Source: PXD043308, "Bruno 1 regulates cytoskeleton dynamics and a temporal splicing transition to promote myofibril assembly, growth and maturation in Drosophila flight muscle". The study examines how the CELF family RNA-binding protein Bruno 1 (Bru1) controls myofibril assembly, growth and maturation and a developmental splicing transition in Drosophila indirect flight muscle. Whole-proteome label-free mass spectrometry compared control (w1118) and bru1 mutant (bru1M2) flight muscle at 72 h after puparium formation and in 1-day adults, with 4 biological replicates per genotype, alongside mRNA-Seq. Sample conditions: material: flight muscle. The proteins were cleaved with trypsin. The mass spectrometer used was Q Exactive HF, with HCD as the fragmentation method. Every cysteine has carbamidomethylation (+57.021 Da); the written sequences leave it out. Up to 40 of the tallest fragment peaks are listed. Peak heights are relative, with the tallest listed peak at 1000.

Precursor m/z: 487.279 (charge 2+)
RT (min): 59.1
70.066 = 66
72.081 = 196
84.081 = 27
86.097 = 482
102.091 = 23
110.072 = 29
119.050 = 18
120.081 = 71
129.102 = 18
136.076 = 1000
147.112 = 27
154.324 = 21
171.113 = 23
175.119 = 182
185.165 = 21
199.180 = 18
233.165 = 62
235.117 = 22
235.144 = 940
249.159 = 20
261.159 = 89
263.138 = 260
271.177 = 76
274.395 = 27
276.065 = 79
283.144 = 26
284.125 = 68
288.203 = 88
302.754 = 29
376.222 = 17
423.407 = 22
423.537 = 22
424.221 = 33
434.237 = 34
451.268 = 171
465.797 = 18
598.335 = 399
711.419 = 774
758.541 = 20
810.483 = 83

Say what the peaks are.
175.119 [y1] | 288.203 [y2] | 451.268 [y3] | 598.335 [y4] | 711.419 [y5] | 810.483 [y6] | 263.138 [b2] | 376.222 [b3] | 271.177 [y2-17] | 434.237 [y3-17] | 235.144 [a2] | 233.165 [internal-IF-28] | 261.159 [internal-IF] | 424.221 [internal-IFY] | 72.081 [immonium V] | 86.097 [immonium L/I] | 120.081 [immonium F] | 136.076 [immonium Y]

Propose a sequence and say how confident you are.
YVIFYIR (0.99)

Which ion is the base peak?
The m/z 136.076 peak is immonium Y, meaning the immonium ion of tyrosine.

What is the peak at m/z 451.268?
The signal at m/z 451.268 is annotated y3: the last 3 residues (YIR), charge 1+.